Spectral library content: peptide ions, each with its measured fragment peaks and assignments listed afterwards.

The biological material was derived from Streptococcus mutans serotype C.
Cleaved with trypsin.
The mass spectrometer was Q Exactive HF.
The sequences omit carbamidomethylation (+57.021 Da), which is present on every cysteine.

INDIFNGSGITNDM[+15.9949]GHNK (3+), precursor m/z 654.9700
-----
136.075; I=0.01
147.113; I=0.02 [y1]
175.118; I=0.02
177.102; I=0.02
183.113; I=0.03
186.124; I=0.02
201.123; I=0.05
205.097; I=0.05
226.119; I=0.01
228.134; I=0.05 [b2]
230.076; I=0.05
255.144; I=0.09
261.155; I=0.02 [y2]
262.118; I=0.02
272.172; I=0.12
294.146; I=0.02
339.141; I=0.06
343.161; I=0.19 [b3]
369.188; I=0.07
376.197; I=0.02
384.188; I=0.08
411.223; I=0.03
418.270; I=0.02
426.271; I=0.05
457.253; I=0.02
474.255; I=0.03
490.268; I=0.07
554.305; I=0.02
593.317; I=0.03
594.302; I=0.02
595.318; I=0.02
602.265; I=0.02 [y5]
611.325; I=1.00
623.778; I=0.02 [y12(2+)]
637.341; I=0.15
638.324; I=0.16
831.344; I=0.02 [y7]
868.389; I=0.06 [y16(2+)]
872.538; I=0.11
904.505; I=0.02
915.366; I=0.02 [y8-NH3]
932.387; I=0.12 [y8]
1034.531; I=0.02
1102.499; I=0.02 [y10]
-----
Match confidence: secure, 99%

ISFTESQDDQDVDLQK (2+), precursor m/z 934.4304
-----
129.102; I=0.12 [y1-H2O]
130.086; I=0.11 [y1-NH3]
147.113; I=0.17 [y1]
173.128; I=0.14 [a2]
201.123; I=0.37 [b2]
207.113; I=0.27 [internal SF-CO]
213.087; I=0.12
221.129; I=0.14 [internal FT-CO]
231.115; I=0.16
235.106; I=0.14 [internal SF]
249.123; I=0.15 [internal FT]
257.162; I=0.09 [y2-H2O]
258.144; I=0.33 [y2-NH3]
275.172; I=0.29 [y2]
318.144; I=0.42 [internal SFT-H2O]
330.179; I=0.25 [b3-H2O]
336.154; I=0.14 [internal SFT]
359.119; I=0.10 [internal QDD]
360.156; I=0.11
388.256; I=0.39 [y3]
431.226; I=0.12 [b4-H2O]
447.191; I=0.17
465.198; I=0.11 [internal SFTE]
503.280; I=0.74 [y4]
602.348; I=0.39 [y5]
717.376; I=0.34 [y6]
828.407; I=0.10 [y7-NH3]
845.439; I=0.13 [y7]
903.337; I=0.13
960.462; I=0.37 [y8]
1075.485; I=0.82 [y9]
1186.503; I=0.11 [y10-NH3]
1203.541; I=0.13 [y10]
1290.575; I=1.00 [y11]
1291.561; I=0.44
1419.608; I=0.41 [y12]
1520.663; I=0.32 [y13]
-----
Match confidence: secure, 99%

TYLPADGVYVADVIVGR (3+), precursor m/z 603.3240
-----
127.087; I=0.05
129.102; I=0.22
136.076; I=0.81 [Imm-Y]
136.087; I=0.03
141.103; I=0.13 [internal PA-CO]
155.082; I=0.11
157.134; I=0.03
158.092; I=0.04 [y1-NH3]
169.097; I=0.19 [internal PA]
175.119; I=0.16 [y1]
185.165; I=0.08 [internal VI-CO]
192.102; I=0.03
213.161; I=0.04 [internal VI]
232.141; I=0.16 [y2]
235.144; I=0.16 [internal VY-CO]
237.123; I=0.96 [a2]
254.151; I=0.03
263.140; I=0.03 [internal VY]
265.118; I=0.52 [b2]
272.125; I=0.03 [internal DGV]
284.125; I=0.22 [internal PAD]
284.159; I=0.04
286.140; I=0.14 [internal VAD]
314.182; I=0.08 [y3-NH3]
331.208; I=0.24 [y3]
341.145; I=0.18 [internal PADG]
358.172; I=0.04
378.203; I=0.04 [b3]
412.218; I=0.21
440.213; I=0.26 [internal PADGV]
444.292; I=0.51 [y4]
488.754; I=0.03
541.270; I=0.03
543.361; I=0.50 [y5]
553.306; I=0.03
576.370; I=0.08
630.353; I=0.11
658.388; I=0.61 [y6]
689.463; I=0.14
700.333; I=0.03 [b7-H2O]
702.344; I=0.04
711.412; I=0.03 [y7-H2O]
715.384; I=0.08
716.375; I=0.08
717.382; I=0.14
718.349; I=0.10
729.425; I=1.00 [y7]
789.409; I=0.03 [a8]
799.394; I=0.04 [b8-H2O]
814.442; I=0.03
817.410; I=0.14 [b8]
818.401; I=0.03
828.493; I=0.40 [y8]
888.414; I=0.03
905.446; I=0.12
976.496; I=0.17
980.460; I=0.05
991.555; I=0.45 [y9]
996.563; I=0.04
1089.554; I=0.07
1090.586; I=0.04
1148.660; I=0.04
1262.661; I=0.08 [y12]
1333.719; I=0.03 [y13]
-----
Match confidence: secure, 99%